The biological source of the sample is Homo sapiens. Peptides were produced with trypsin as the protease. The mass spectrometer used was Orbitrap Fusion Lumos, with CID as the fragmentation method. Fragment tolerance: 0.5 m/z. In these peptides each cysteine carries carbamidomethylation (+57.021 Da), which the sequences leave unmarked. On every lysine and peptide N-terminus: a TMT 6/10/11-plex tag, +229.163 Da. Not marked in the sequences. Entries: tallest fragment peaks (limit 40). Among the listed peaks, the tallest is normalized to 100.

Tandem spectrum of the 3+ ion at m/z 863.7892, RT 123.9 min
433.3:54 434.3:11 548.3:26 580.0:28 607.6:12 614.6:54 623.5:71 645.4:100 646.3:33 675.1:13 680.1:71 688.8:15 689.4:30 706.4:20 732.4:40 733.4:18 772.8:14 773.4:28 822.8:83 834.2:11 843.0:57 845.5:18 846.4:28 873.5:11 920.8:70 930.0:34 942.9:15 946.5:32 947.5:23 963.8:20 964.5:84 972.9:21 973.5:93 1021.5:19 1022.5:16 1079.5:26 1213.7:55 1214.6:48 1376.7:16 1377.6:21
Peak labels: y2+ (433.3) | y3+ (548.3) | y4+ (645.4) | y5+ (732.4) | y6+ (845.5) | y7+ (946.5) | y10+ (1213.7) | y10++ (607.6) | y16++ (942.9) | b4+ (706.4) | b8++ (580.0) | b9++ (623.5) | b10+ (1376.7) | b10++ (688.8) | b12++ (772.8) | b13++ (822.8) | b16++ (972.9) | b18++ (1079.5) | b10-H2O++ (680.1) | b7+ or b17++ (1021.5) | y2+ iso1 (434.3) | y4+ iso1 (646.3) | y5+ iso1 (733.4) | y7+ iso1 (947.5) | y10+ iso1 (1214.6)
Best match: YIAEPSMHSMPAVTLSPN(+0.98)GK
Assignment confidence: 98%
Molecular formula: C109[13C]8H187N25[15N]2O34S2 | Calculated monoisotopic mass: 2588.3384 Da | Precursor mass error: +2.8 ppm | Intensity explained: 60% | Bonds covered: 11 of 19 | Source protein: Pre-mRNA-processing factor 17 (CDC40, O60508) | Neutral mass: 2588.346 Da